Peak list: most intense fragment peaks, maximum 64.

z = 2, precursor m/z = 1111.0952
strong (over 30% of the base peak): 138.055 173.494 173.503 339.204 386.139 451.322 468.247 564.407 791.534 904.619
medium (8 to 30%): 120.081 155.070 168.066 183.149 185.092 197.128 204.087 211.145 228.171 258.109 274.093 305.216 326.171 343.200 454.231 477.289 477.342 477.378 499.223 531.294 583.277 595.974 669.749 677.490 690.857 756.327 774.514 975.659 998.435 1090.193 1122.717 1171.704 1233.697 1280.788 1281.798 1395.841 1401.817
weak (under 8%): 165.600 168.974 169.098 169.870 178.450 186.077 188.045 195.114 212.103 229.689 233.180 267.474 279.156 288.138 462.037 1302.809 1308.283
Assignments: 451.322 [y1]; 564.407 [y2]; 677.490 [y3]; 791.534 [y4]; 904.619 [y5]; 975.659 [y6]; 1122.717 [y7]; 1280.788 [y9]; 386.139 [b3]; 499.223 [b4]; 756.327 [b6]; 998.435 [b9]; 774.514 [y4-NH3]; 326.171 [int(DPL)]; 339.204 [int(PLQ)]; 454.231 [int(DPLQ)]; 468.247 [int(PLQE)]; 120.081 [imm F]; 305.216 [tag ion]; 1281.798 [y9 iso1]
First choice: [Acetyl]-MDPLQEANGTFALNLLK[TMTpro] [high]
Modifications: acetylation on the N-terminus and a TMTpro tag on K17; Monoisotopic mass: 2220.1785 Da; Error: -1.2 ppm; Share of listed intensity explained: 52%; Measured neutral mass: 2220.176 Da; Order not shown by the fragments: M1-P3, Q5-E6, A7-N8

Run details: The sample originates from Mus musculus. enzyme=trypsin. The measurements used Orbitrap Fusion as the mass spectrometer and HCD for fragmentation.